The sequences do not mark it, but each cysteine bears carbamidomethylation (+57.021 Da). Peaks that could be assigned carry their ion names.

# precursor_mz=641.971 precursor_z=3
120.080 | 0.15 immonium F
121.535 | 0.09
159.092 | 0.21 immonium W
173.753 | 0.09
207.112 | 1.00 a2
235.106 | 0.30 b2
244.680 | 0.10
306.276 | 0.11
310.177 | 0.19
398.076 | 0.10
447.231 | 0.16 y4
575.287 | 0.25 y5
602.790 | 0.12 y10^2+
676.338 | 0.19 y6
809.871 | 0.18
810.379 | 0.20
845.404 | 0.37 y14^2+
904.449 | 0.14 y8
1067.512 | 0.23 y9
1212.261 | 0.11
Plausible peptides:
* SFAWLDHYDITQASNR (99%)
Molecular formula: C86H122N24O27 | Theoretical neutral mass: 1922.8911 Da | Explained intensity: 73% | Bonds covered: 7 of 15 | Protein match: DnaJ homolog subfamily C member 21 (dnj-17, O62360) | Position in protein: 161-176 | Protein's organism: Caenorhabditis elegans | Neutral mass: 1922.891 Da | Residues whose order the peaks leave open: S1-F2, A3-D6, D9-I10, A13-R16

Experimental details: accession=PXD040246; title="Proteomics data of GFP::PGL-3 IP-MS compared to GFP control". The biological material was derived from Caenorhabditis elegans. Sample conditions: material: embryos; treatment: heat stress (26 °C); extract: GFP-Trap immunoprecipitation. Protease used: trypsin. Tandem mass spectra were obtained on Orbitrap Exploris 480 by means of HCD fragmentation.